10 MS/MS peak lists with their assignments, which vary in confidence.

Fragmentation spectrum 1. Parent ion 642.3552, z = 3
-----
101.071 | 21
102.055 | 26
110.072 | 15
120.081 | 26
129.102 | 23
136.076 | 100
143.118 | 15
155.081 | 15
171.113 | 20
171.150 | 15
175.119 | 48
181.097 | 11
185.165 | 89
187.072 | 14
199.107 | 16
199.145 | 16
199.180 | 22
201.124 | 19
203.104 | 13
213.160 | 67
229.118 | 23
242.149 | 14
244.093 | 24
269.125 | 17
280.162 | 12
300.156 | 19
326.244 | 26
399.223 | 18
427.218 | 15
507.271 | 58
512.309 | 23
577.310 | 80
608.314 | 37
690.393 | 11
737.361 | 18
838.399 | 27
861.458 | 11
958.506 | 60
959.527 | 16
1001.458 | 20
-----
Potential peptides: {"VLLIDAVQDPGNLGTMIR": "good, 90%"}
Intensity explained: 42%
Backbone bonds with an ion: 7 of 17
Assignments: [(185.17, "a2"), (577.31, "y5"), (213.16, "b2"), (958.51, "y9"), (175.12, "y1"), (326.24, "b3"), (101.07, "immonium Q"), (300.16, "int IDA"), (399.22, "int IDAV"), (269.13, "int PGN"), (861.46, "y8"), (690.39, "y6")]

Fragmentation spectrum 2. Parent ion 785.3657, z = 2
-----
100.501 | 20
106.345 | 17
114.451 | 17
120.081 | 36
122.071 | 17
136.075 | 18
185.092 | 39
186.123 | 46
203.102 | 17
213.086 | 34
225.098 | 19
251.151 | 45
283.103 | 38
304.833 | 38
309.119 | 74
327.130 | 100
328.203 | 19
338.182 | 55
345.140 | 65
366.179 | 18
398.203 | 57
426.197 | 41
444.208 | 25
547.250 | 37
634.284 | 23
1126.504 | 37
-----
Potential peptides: {"ETNVMTFLSHLDY": "good, 90%"}
Intensity explained: 56%
Backbone bonds with an ion: 4 of 12
Assignments: [(327.13, "b3-H2O"), (345.14, "b3"), (338.18, "int LSH"), (251.15, "int HL"), (426.20, "b4-H2O"), (547.25, "y4"), (120.08, "immonium F"), (213.09, "b2-H2O"), (444.21, "b4"), (634.28, "y5"), (225.10, "int SH"), (136.08, "immonium Y"), (366.18, "int HLD"), (203.10, "a2")]

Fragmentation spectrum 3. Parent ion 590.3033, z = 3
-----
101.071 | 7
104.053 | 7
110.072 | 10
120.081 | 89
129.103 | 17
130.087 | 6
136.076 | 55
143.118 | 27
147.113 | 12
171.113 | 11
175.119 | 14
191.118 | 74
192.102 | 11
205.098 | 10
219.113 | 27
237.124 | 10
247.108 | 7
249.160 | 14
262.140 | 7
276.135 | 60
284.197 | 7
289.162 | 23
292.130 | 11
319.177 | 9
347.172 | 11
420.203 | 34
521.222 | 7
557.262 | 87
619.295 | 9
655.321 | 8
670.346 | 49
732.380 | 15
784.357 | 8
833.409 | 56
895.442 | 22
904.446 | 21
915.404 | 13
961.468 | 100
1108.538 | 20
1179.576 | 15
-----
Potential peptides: {"GAIDDKGPTMAAFYALK": "tentative, 60%", "other": "tentative, 40%"}
Assignments: [(120.08, "immonium F"), (136.08, "immonium Y"), (129.10, "y1-H2O"), (147.11, "y1"), (104.05, "immonium M"), (101.07, "a2"), (130.09, "y1-NH3")]

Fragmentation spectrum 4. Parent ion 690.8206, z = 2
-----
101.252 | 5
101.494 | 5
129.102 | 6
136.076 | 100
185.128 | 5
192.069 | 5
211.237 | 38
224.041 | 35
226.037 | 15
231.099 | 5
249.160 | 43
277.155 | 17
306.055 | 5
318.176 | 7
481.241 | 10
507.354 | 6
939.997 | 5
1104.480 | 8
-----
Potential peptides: {"YLYTTEEYNGK": "good, 90%"}
Intensity explained: 61%
Backbone bonds with an ion: 3 of 10
Assignments: [(136.08, "immonium Y"), (249.16, "a2"), (277.16, "b2"), (481.24, "y4"), (1104.48, "y9"), (318.18, "y3"), (129.10, "y1-H2O"), (231.10, "int TE")]

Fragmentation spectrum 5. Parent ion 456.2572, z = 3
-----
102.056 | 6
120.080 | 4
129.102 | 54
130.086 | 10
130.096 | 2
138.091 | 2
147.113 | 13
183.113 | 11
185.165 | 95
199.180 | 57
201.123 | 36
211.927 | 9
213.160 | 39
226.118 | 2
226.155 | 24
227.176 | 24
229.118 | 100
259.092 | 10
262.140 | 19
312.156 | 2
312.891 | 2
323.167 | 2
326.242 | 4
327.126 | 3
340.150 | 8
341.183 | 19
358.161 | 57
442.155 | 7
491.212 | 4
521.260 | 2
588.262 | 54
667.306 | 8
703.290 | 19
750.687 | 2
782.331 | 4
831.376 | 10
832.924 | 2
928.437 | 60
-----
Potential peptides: {"VLLIPKDPNDDK": "firm, 99%"}
Intensity explained: 67%
Backbone bonds with an ion: 9 of 11
Assignments: [(185.17, "a2"), (928.44, "y8"), (199.18, "int LL-CO"), (588.26, "y5"), (129.10, "y1-H2O"), (213.16, "b2"), (227.18, "int LL"), (226.16, "int PK"), (262.14, "y2"), (703.29, "y6"), (341.18, "int PKD"), (147.11, "y1"), (831.38, "y7"), (130.09, "y1-NH3"), (667.31, "int PKDPND"), (442.16, "int DPND"), (326.24, "b3"), (491.21, "y4"), (521.26, "y9(2+)")]

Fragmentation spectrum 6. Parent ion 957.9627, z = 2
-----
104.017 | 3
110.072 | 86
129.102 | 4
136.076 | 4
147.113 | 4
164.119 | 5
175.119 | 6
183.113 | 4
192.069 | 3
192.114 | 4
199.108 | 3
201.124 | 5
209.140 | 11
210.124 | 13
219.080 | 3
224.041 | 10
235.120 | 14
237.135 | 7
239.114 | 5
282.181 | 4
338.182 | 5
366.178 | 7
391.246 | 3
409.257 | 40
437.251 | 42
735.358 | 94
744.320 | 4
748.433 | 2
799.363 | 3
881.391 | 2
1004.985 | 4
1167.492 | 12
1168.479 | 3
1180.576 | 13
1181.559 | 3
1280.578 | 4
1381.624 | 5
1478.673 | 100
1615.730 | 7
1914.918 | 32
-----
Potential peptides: {"VTVHPTLGMEDPWNYR": "firm, 99%"}
Intensity explained: 86%
Backbone bonds with an ion: 9 of 15
Assignments: [(1478.67, "y12"), (735.36, "y5"), (110.07, "immonium H"), (437.25, "b4"), (409.26, "a4"), (1914.92, "p"), (235.12, "int HP"), (1180.58, "b11"), (1167.49, "y9"), (209.14, "int VH-CO"), (237.14, "int VH"), (1615.73, "y13"), (175.12, "y1"), (338.18, "y2"), (201.12, "b2"), (1381.62, "y11"), (1280.58, "y10"), (136.08, "immonium Y"), (282.18, "b3-H2O"), (183.11, "b2-H2O"), (199.11, "int PT"), (799.36, "y13-H2O(2+)"), (748.43, "b7")]

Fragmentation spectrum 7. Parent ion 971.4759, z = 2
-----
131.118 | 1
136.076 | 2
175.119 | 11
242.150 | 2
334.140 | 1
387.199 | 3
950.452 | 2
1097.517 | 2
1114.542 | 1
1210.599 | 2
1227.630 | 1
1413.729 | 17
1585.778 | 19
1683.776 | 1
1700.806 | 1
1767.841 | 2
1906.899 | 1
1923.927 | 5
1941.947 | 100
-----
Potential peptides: {"IQDGDSVIFYNFRPDR": "good, 90%"}
Intensity explained: 95%
Backbone bonds with an ion: 7 of 15
Assignments: [(1941.95, "p"), (1585.78, "y13"), (1413.73, "y11"), (175.12, "y1"), (387.20, "y3"), (136.08, "immonium Y"), (1097.52, "y8-NH3"), (1767.84, "b15"), (1210.60, "y9-NH3"), (242.15, "b2"), (950.45, "y7-NH3"), (1700.81, "y14"), (1227.63, "y9"), (1114.54, "y8"), (1683.78, "y14-NH3")]

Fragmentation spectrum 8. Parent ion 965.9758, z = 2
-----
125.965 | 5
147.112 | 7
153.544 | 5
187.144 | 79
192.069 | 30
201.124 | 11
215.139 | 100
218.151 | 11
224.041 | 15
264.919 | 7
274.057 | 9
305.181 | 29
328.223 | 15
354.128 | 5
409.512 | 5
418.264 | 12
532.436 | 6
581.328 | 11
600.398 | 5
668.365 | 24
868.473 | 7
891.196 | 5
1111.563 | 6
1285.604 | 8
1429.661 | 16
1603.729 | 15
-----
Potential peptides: {"TLLSSGSC[+71.0371]QDTVSYLSAK": "good, 90%"}
Assignments: [(215.14, "b2"), (187.14, "a2"), (305.18, "y3"), (668.37, "y6"), (1429.66, "y13"), (1603.73, "y15"), (328.22, "b3"), (418.26, "y4"), (201.12, "y2-NH3"), (581.33, "y5"), (218.15, "y2"), (1285.60, "y11"), (868.47, "y8"), (147.11, "y1"), (1111.56, "y10")]

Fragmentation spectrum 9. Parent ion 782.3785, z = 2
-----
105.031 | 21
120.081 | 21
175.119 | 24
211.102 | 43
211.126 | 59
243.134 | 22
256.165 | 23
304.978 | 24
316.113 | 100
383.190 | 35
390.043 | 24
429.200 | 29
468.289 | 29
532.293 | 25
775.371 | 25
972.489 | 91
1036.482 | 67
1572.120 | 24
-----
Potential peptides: {"EGELVFNNEPIM(ox)R": "firm, 99%"}
Intensity explained: 63%
Backbone bonds with an ion: 6 of 12
Assignments: [(316.11, "b3"), (972.49, "y8-CH4SO"), (1036.48, "y8"), (429.20, "b4"), (468.29, "y4-CH4SO"), (532.29, "y4"), (775.37, "y6"), (175.12, "y1"), (243.13, "int EL"), (120.08, "immonium F")]

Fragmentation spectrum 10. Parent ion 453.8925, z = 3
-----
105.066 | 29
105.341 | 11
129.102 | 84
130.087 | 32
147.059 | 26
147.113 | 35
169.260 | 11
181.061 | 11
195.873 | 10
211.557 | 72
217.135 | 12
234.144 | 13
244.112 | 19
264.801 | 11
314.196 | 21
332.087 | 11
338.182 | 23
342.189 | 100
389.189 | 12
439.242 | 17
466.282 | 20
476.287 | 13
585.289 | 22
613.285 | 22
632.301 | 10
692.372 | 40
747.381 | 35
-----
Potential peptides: {"RNAPC[+71.0371]PC[+71.0371]GSGKK": "good, 90%"}
Assignments: [(342.19, "b3"), (129.10, "y1-H2O"), (147.11, "y1"), (747.38, "y7"), (130.09, "y1-NH3"), (585.29, "a5"), (613.29, "b5"), (314.20, "a3"), (439.24, "b4"), (476.29, "y5")]

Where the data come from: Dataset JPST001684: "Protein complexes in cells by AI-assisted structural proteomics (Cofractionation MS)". This sample is of Bacillus subtilis subsp. subtilis str. 168 origin. The enzyme used for digestion was trypsin. Mass spectrometer: Q Exactive.